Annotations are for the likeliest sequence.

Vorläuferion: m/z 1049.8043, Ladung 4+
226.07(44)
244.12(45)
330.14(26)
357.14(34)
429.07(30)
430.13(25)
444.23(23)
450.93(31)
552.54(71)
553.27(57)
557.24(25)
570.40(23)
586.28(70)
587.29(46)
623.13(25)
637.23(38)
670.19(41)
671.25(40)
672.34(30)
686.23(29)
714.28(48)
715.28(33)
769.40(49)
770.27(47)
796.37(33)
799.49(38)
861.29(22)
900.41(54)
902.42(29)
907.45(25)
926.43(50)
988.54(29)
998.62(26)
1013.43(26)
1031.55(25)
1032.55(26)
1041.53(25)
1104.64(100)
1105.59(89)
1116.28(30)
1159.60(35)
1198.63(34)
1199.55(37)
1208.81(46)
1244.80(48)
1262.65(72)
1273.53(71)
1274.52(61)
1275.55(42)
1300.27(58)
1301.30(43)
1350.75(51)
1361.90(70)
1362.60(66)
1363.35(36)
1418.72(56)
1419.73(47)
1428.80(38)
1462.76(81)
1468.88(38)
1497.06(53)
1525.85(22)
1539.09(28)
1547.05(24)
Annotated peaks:
y2	244.12
y3	357.14
y4	444.23
y10	1104.64
y12	1262.65
y20 2+	1116.28
y24 2+	1300.27
y27 2+	1462.76
b5	570.40
b7	769.40
b8	900.41
b8 2+	450.93
b9	1031.55
b10	1159.60
b11	1273.53
b11 2+	637.23
b14 2+	799.49
b24 2+	1361.90
b25 2+	1418.72
b28 2+	1547.05
b37 3+	1350.75
b5-NH3 or y10 2+	553.27
y6 or b12 2+	686.23
b9-H2O or y28 3+	1013.43
y10 isotope	1105.59
b11 isotope	1274.52
Peptide matches:
* ARQLTAQMMQNPQVLAALQERLDDLVGTPTGYIESLPK 0.90
Molecular formula: C182H303N51O58S2; Theoretical neutral mass: 4195.1769 Da; Precursor mass error: +2.7 ppm; Share of listed intensity explained: 47%; Backbone bonds with an ion: 16 of 37; Neutral mass: 4195.188 Da

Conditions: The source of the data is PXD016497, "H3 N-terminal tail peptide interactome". Sample origin: Xenopus laevis. Experimental condition: material: egg extract; extract: biotinylated H3.3 N-terminal tail peptide pull-down, streptavidin beads. The proteins underwent trypsin digestion. The measurements used Orbitrap Fusion as the mass spectrometer and HCD for fragmentation. Fragment masses are of low resolution, good to about 0.5 m/z.